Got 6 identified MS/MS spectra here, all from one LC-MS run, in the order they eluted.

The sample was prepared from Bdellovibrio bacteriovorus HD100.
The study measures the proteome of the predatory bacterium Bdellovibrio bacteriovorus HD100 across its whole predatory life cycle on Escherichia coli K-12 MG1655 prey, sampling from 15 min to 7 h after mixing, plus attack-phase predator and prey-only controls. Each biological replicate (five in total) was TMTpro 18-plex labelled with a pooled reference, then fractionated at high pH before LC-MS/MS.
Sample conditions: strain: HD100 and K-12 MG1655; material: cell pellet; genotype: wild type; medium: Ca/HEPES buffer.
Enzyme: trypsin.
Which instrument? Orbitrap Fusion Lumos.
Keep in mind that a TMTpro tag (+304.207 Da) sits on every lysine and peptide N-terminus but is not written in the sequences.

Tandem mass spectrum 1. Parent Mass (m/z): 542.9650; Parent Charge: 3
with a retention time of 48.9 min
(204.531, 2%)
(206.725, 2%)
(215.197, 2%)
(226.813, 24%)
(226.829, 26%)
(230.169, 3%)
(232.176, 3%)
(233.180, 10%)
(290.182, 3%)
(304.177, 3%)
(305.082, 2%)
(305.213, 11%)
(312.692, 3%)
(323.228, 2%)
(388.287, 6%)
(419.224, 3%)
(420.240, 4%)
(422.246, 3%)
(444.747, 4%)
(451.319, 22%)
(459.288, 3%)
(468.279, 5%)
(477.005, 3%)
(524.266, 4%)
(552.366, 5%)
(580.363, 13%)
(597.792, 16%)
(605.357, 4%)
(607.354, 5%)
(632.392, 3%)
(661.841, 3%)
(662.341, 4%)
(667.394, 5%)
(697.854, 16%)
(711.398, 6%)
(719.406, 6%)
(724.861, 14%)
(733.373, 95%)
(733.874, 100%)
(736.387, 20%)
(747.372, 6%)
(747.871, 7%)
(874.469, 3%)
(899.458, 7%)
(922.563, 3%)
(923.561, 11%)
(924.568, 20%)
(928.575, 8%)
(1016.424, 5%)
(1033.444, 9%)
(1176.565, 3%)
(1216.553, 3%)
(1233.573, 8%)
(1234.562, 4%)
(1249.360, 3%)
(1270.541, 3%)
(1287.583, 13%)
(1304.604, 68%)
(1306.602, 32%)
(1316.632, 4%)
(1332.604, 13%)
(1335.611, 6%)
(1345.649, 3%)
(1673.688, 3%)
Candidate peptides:
  YREYMEK | strong
Peak annotations:
(204.531, 2%) unknown
(206.725, 2%) unknown
(215.197, 2%) unknown
(226.813, 24%) unknown
(226.829, 26%) unknown
(230.169, 3%) unknown
(232.176, 3%) unknown
(233.180, 10%) unknown
(290.182, 3%) unknown
(304.177, 3%) b2-NH3++
(305.082, 2%) unknown
(305.213, 11%) tag ion
(312.692, 3%) b2++
(323.228, 2%) unknown
(388.287, 6%) unknown
(419.224, 3%) unknown
(420.240, 4%) unknown
(422.246, 3%) unknown
(444.747, 4%) unknown
(451.319, 22%) y1+
(459.288, 3%) unknown
(468.279, 5%) b1+
(477.005, 3%) unknown
(524.266, 4%) b5++
(552.366, 5%) unknown
(580.363, 13%) y2+
(597.792, 16%) unknown
(605.357, 4%) unknown
(607.354, 5%) b2-NH3+
(632.392, 3%) unknown
(661.841, 3%) unknown
(662.341, 4%) unknown
(667.394, 5%) unknown
(697.854, 16%) unknown
(711.398, 6%) y3+
(719.406, 6%) unknown
(724.861, 14%) unknown
(733.373, 95%) unknown
(733.874, 100%) unknown
(736.387, 20%) b3-NH3+
(747.372, 6%) unknown
(747.871, 7%) unknown
(874.469, 3%) y4+
(899.458, 7%) b4-NH3+
(922.563, 3%) unknown
(923.561, 11%) unknown
(924.568, 20%) unknown
(928.575, 8%) unknown
(1016.424, 5%) unknown
(1033.444, 9%) unknown
(1176.565, 3%) b6+
(1216.553, 3%) unknown
(1233.573, 8%) unknown
(1234.562, 4%) unknown
(1249.360, 3%) unknown
(1270.541, 3%) unknown
(1287.583, 13%) unknown
(1304.604, 68%) unknown
(1306.602, 32%) unknown
(1316.632, 4%) unknown
(1332.604, 13%) unknown
(1335.611, 6%) unknown
(1345.649, 3%) unknown
(1673.688, 3%) unknown

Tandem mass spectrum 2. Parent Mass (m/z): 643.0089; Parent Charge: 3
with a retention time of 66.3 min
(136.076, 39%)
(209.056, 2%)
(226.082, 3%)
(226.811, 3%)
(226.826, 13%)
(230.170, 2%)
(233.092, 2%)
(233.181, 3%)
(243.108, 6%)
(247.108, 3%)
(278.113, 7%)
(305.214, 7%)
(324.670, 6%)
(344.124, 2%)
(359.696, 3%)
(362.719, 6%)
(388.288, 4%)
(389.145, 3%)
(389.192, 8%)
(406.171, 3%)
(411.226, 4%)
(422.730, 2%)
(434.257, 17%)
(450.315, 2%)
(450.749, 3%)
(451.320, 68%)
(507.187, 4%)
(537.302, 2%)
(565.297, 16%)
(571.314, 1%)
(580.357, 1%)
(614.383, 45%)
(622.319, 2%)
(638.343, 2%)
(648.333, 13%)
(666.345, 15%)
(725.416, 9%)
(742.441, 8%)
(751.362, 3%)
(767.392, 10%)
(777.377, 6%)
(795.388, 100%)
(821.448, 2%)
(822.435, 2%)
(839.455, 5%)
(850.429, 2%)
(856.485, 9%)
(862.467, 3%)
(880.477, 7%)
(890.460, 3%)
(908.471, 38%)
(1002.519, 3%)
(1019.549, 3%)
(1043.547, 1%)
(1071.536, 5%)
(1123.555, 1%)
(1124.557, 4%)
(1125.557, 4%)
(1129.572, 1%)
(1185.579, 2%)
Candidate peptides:
  EMTEIYNQYK | very strong
Peak annotations:
(136.076, 39%) imm Y
(209.056, 2%) unknown
(226.082, 3%) unknown
(226.811, 3%) unknown
(226.826, 13%) unknown
(230.170, 2%) unknown
(233.092, 2%) unknown
(233.181, 3%) unknown
(243.108, 6%) int NQ
(247.108, 3%) unknown
(278.113, 7%) int YN
(305.214, 7%) tag ion
(324.670, 6%) unknown
(344.124, 2%) unknown
(359.696, 3%) unknown
(362.719, 6%) unknown
(388.288, 4%) unknown
(389.145, 3%) unknown
(389.192, 8%) unknown
(406.171, 3%) int YNQ
(411.226, 4%) unknown
(422.730, 2%) unknown
(434.257, 17%) b1+
(450.315, 2%) unknown
(450.749, 3%) unknown
(451.320, 68%) y1+
(507.187, 4%) unknown
(537.302, 2%) a2+
(565.297, 16%) b2+
(571.314, 1%) unknown
(580.357, 1%) unknown
(614.383, 45%) y2+
(622.319, 2%) unknown
(638.343, 2%) unknown
(648.333, 13%) b3-H2O+
(666.345, 15%) b3+
(725.416, 9%) y3-NH3+
(742.441, 8%) y3+
(751.362, 3%) unknown
(767.392, 10%) a4+
(777.377, 6%) b4-H2O+
(795.388, 100%) b4+
(821.448, 2%) unknown
(822.435, 2%) unknown
(839.455, 5%) y4-NH3+
(850.429, 2%) unknown
(856.485, 9%) y4+
(862.467, 3%) unknown
(880.477, 7%) a5+
(890.460, 3%) b5-H2O+
(908.471, 38%) b5+
(1002.519, 3%) y5-NH3+
(1019.549, 3%) y5+
(1043.547, 1%) a6+
(1071.536, 5%) b6+
(1123.555, 1%) unknown
(1124.557, 4%) unknown
(1125.557, 4%) unknown
(1129.572, 1%) unknown
(1185.579, 2%) b7+

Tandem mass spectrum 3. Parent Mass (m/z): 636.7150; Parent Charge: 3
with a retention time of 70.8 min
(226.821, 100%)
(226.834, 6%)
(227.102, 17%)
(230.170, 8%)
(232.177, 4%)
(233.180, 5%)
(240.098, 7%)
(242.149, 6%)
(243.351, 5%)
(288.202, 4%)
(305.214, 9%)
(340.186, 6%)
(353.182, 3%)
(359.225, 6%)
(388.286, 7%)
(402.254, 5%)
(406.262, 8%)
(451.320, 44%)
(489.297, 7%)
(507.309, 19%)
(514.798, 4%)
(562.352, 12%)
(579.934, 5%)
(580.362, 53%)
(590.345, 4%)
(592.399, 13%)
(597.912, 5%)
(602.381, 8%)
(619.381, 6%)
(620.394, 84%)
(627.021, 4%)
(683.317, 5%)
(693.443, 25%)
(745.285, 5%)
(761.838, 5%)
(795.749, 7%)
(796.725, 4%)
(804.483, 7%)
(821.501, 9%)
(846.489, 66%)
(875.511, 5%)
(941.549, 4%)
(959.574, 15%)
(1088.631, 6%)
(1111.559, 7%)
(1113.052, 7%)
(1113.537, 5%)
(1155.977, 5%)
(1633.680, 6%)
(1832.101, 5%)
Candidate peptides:
  TTLPEIQQIEK | very strong
Peak annotations:
(226.821, 100%) unknown
(226.834, 6%) unknown
(227.102, 17%) int PE
(230.170, 8%) unknown
(232.177, 4%) unknown
(233.180, 5%) unknown
(240.098, 7%) unknown
(242.149, 6%) int IQ
(243.351, 5%) unknown
(288.202, 4%) unknown
(305.214, 9%) tag ion
(340.186, 6%) int LPE
(353.182, 3%) unknown
(359.225, 6%) unknown
(388.286, 7%) unknown
(402.254, 5%) y4-H2O++
(406.262, 8%) b1+
(451.320, 44%) y1+
(489.297, 7%) b2-H2O+
(507.309, 19%) b2+
(514.798, 4%) unknown
(562.352, 12%) y2-H2O+
(579.934, 5%) unknown
(580.362, 53%) y2+
(590.345, 4%) unknown
(592.399, 13%) a3+
(597.912, 5%) unknown
(602.381, 8%) b3-H2O+
(619.381, 6%) unknown
(620.394, 84%) b3+
(627.021, 4%) unknown
(683.317, 5%) unknown
(693.443, 25%) y3+
(745.285, 5%) unknown
(761.838, 5%) unknown
(795.749, 7%) unknown
(796.725, 4%) unknown
(804.483, 7%) y4-NH3+
(821.501, 9%) y4+
(846.489, 66%) b5+
(875.511, 5%) unknown
(941.549, 4%) unknown
(959.574, 15%) b6+
(1088.631, 6%) unknown
(1111.559, 7%) unknown
(1113.052, 7%) unknown
(1113.537, 5%) unknown
(1155.977, 5%) unknown
(1633.680, 6%) unknown
(1832.101, 5%) unknown

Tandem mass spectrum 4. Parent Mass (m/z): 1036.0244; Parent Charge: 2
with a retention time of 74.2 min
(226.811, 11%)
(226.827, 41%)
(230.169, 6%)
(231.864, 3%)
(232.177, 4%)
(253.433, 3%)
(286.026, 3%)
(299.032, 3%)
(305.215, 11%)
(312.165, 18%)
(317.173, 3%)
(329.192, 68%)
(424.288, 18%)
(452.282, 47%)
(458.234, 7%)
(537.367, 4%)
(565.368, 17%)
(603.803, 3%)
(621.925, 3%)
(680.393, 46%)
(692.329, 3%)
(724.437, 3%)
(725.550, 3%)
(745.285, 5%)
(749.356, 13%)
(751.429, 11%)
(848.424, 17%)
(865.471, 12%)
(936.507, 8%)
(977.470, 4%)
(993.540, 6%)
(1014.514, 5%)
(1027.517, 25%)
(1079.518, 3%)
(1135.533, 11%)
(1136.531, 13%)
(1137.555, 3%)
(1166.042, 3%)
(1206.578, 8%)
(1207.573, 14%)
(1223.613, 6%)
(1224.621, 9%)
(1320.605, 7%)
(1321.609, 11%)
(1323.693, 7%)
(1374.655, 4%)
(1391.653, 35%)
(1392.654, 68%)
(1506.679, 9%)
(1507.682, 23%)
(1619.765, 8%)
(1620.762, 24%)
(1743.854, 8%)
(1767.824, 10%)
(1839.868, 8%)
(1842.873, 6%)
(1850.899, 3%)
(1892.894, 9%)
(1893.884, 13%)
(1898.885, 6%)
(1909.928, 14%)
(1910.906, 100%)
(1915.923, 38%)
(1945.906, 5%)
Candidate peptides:
  FLDANAGTEVGSFEPGR | very strong
Peak annotations:
(226.811, 11%) unknown
(226.827, 41%) unknown
(230.169, 6%) unknown
(231.864, 3%) unknown
(232.177, 4%) unknown
(253.433, 3%) unknown
(286.026, 3%) unknown
(299.032, 3%) unknown
(305.215, 11%) tag ion
(312.165, 18%) y3-NH3+
(317.173, 3%) unknown
(329.192, 68%) y3+
(424.288, 18%) a1+
(452.282, 47%) b1+
(458.234, 7%) y4+
(537.367, 4%) a2+
(565.368, 17%) b2+
(603.803, 3%) unknown
(621.925, 3%) unknown
(680.393, 46%) b3+
(692.329, 3%) y6+
(724.437, 3%) unknown
(725.550, 3%) unknown
(745.285, 5%) unknown
(749.356, 13%) y7+
(751.429, 11%) b4+
(848.424, 17%) y8+
(865.471, 12%) b5+
(936.507, 8%) b6+
(977.470, 4%) y9+
(993.540, 6%) b7+
(1014.514, 5%) unknown
(1027.517, 25%) p-NH3++
(1079.518, 3%) unknown
(1135.533, 11%) y11+
(1136.531, 13%) y11+ iso1
(1137.555, 3%) unknown
(1166.042, 3%) unknown
(1206.578, 8%) y12+
(1207.573, 14%) unknown
(1223.613, 6%) b9+
(1224.621, 9%) b9+ iso1
(1320.605, 7%) y13+
(1321.609, 11%) y13+ iso1
(1323.693, 7%) unknown
(1374.655, 4%) unknown
(1391.653, 35%) y14+
(1392.654, 68%) unknown
(1506.679, 9%) y15+
(1507.682, 23%) unknown
(1619.765, 8%) y16+
(1620.762, 24%) unknown
(1743.854, 8%) unknown
(1767.824, 10%) unknown
(1839.868, 8%) unknown
(1842.873, 6%) unknown
(1850.899, 3%) unknown
(1892.894, 9%) unknown
(1893.884, 13%) unknown
(1898.885, 6%) unknown
(1909.928, 14%) unknown
(1910.906, 100%) unknown
(1915.923, 38%) unknown
(1945.906, 5%) unknown

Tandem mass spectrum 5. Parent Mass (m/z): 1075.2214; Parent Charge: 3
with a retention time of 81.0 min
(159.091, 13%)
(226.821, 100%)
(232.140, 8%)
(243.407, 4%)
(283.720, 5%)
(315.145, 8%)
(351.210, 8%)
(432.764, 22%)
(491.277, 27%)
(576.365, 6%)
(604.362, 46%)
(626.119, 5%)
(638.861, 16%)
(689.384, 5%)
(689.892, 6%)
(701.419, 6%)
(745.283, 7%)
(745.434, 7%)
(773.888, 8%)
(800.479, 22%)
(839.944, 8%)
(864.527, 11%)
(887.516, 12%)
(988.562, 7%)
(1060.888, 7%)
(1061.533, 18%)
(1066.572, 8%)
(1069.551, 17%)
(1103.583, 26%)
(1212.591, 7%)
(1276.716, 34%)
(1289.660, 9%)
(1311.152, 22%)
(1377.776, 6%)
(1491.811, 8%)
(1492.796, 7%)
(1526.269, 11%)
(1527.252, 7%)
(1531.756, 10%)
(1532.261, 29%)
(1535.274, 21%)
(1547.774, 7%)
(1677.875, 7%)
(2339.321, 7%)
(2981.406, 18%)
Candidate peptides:
  GELPVSTDWQEWNTPISDKAEGR | very strong
Peak annotations:
(159.091, 13%) imm W
(226.821, 100%) unknown
(232.140, 8%) y2+
(243.407, 4%) unknown
(283.720, 5%) unknown
(315.145, 8%) int WQ
(351.210, 8%) unknown
(432.764, 22%) y5++
(491.277, 27%) b2+
(576.365, 6%) a3+
(604.362, 46%) b3+
(626.119, 5%) unknown
(638.861, 16%) y9++
(689.384, 5%) y10++
(689.892, 6%) y10++ iso1
(701.419, 6%) b4+
(745.283, 7%) unknown
(745.434, 7%) unknown
(773.888, 8%) unknown
(800.479, 22%) b5+
(839.944, 8%) unknown
(864.527, 11%) y5+
(887.516, 12%) b6+
(988.562, 7%) b7+
(1060.888, 7%) unknown
(1061.533, 18%) unknown
(1066.572, 8%) y7+
(1069.551, 17%) p-NH3+++
(1103.583, 26%) b8+
(1212.591, 7%) y18++
(1276.716, 34%) y9+
(1289.660, 9%) b9+
(1311.152, 22%) unknown
(1377.776, 6%) y10+
(1491.811, 8%) y11+
(1492.796, 7%) unknown
(1526.269, 11%) unknown
(1527.252, 7%) unknown
(1531.756, 10%) unknown
(1532.261, 29%) unknown
(1535.274, 21%) unknown
(1547.774, 7%) unknown
(1677.875, 7%) y12+
(2339.321, 7%) unknown
(2981.406, 18%) unknown

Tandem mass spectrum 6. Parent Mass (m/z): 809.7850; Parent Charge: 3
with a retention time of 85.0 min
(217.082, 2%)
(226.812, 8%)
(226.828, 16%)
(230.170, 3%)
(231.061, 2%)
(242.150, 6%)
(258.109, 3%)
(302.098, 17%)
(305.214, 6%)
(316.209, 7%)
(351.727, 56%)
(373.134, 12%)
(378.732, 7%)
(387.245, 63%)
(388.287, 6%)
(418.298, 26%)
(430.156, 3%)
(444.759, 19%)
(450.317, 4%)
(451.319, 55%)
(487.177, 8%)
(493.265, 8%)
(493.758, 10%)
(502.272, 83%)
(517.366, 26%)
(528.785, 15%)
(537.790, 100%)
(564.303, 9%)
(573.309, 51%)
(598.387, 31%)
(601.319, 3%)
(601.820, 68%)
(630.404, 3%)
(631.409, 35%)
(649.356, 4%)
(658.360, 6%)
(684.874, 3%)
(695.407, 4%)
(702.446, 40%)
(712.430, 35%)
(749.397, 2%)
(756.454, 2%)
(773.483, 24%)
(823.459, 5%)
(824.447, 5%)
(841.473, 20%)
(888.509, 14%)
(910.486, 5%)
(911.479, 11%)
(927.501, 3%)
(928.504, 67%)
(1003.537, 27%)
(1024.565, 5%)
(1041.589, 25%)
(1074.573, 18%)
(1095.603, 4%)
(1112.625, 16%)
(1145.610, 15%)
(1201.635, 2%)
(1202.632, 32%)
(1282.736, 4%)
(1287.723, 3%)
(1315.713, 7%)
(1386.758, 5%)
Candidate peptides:
  IVNAADDAAGLAISENFK | very strong
Peak annotations:
(217.082, 2%) int SE
(226.812, 8%) unknown
(226.828, 16%) unknown
(230.170, 3%) unknown
(231.061, 2%) int DD
(242.150, 6%) int AGL
(258.109, 3%) int AAD
(302.098, 17%) int ADD
(305.214, 6%) tag ion
(316.209, 7%) unknown
(351.727, 56%) unknown
(373.134, 12%) int AADD
(378.732, 7%) unknown
(387.245, 63%) unknown
(388.287, 6%) unknown
(418.298, 26%) b1+
(430.156, 3%) unknown
(444.759, 19%) unknown
(450.317, 4%) unknown
(451.319, 55%) y1+
(487.177, 8%) unknown
(493.265, 8%) unknown
(493.758, 10%) unknown
(502.272, 83%) unknown
(517.366, 26%) b2+
(528.785, 15%) unknown
(537.790, 100%) unknown
(564.303, 9%) unknown
(573.309, 51%) unknown
(598.387, 31%) y2+
(601.319, 3%) unknown
(601.820, 68%) unknown
(630.404, 3%) unknown
(631.409, 35%) b3+
(649.356, 4%) unknown
(658.360, 6%) unknown
(684.874, 3%) unknown
(695.407, 4%) y3-NH3+
(702.446, 40%) b4+
(712.430, 35%) y3+
(749.397, 2%) unknown
(756.454, 2%) b5-NH3+
(773.483, 24%) b5+
(823.459, 5%) y4-H2O+
(824.447, 5%) y4-NH3+
(841.473, 20%) y4+
(888.509, 14%) b6+
(910.486, 5%) y5-H2O+
(911.479, 11%) y5-NH3+
(927.501, 3%) unknown
(928.504, 67%) y5+
(1003.537, 27%) b7+
(1024.565, 5%) y6-NH3+
(1041.589, 25%) y6+
(1074.573, 18%) b8+
(1095.603, 4%) y7-NH3+
(1112.625, 16%) y7+
(1145.610, 15%) b9+
(1201.635, 2%) unknown
(1202.632, 32%) b10+
(1282.736, 4%) y9+
(1287.723, 3%) a11+
(1315.713, 7%) b11+
(1386.758, 5%) b12+